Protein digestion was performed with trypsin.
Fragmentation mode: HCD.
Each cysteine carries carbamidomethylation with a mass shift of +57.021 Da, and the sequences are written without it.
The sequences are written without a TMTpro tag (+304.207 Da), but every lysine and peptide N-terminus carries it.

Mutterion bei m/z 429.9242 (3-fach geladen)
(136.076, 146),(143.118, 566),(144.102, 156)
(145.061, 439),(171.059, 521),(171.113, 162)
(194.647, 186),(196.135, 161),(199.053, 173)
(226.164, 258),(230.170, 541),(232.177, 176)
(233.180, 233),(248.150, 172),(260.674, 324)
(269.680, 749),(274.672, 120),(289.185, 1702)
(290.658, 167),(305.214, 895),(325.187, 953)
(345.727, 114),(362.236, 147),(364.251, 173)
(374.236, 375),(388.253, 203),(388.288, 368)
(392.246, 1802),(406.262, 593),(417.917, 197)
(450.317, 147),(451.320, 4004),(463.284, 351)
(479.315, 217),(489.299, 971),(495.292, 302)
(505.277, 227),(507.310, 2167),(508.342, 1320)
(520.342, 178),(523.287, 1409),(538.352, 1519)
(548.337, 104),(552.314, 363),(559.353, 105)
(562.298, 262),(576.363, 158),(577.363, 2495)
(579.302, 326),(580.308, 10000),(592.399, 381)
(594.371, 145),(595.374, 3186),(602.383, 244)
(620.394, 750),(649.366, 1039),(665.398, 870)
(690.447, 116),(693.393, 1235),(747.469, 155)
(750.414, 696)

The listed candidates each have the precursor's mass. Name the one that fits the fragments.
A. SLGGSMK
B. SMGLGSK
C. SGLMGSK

Best fit: B

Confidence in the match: 0.99
Labelled peaks: int(GL-CO) 143.12; int(GS) 145.06; int(GL) 171.11; y1^2+ 226.16; y2-H2O^2+ 260.67; y2^2+ 269.68; y3-H2O^2+ 289.19; tag ion 305.21; y4-H2O^2+ 345.73; a1 364.25; y5-H2O^2+ 374.24; b1 392.25; y1 451.32; a2 495.29; b2-H2O 505.28; y2-H2O 520.34; b2 523.29; y2 538.35; a3 552.31; b3-H2O 562.30; y3-H2O 577.36; b3 580.31; y3 595.37; a4 665.40; y4-H2O 690.45; b4 693.39; y5-H2O 747.47; b5 750.41